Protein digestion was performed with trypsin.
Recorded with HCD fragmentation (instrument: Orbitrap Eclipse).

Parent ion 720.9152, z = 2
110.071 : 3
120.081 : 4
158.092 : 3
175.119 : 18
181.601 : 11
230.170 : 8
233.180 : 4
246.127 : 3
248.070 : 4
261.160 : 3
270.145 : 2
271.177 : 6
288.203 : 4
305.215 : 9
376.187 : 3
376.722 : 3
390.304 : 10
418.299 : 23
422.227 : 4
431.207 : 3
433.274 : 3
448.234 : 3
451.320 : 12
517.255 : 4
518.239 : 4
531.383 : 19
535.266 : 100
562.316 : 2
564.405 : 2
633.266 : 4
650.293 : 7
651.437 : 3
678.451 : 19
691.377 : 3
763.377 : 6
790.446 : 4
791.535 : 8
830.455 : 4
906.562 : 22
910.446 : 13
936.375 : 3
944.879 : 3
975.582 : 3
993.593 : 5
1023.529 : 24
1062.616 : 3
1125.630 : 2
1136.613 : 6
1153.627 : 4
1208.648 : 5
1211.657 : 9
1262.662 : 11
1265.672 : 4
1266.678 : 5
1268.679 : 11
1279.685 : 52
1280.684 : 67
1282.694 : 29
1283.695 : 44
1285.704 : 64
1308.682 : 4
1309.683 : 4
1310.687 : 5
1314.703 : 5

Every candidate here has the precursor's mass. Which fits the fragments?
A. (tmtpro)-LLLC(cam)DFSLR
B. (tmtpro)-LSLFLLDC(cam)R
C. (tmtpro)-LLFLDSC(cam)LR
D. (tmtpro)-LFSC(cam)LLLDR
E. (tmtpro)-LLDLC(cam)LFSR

Candidate C.

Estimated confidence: confident
Fragment matches:
120.081: imm. F
158.092: y1-NH3
175.119: y1
248.070: int SC(cam)
261.160: int LF
271.177: y2-NH3
288.203: y2
305.215: tag ion
376.187: int FLD
390.304: a1
418.299: b1
431.207: y3-NH3
448.234: y3
517.255: y4-H2O
518.239: y4-NH3
531.383: b2
535.266: y4
633.266: y5-NH3
650.293: y5
678.451: b3
763.377: y6
791.535: b4
906.562: b5
910.446: y7
975.582: b6-H2O
993.593: b6
1023.529: y8
1125.630: a7
1153.627: b7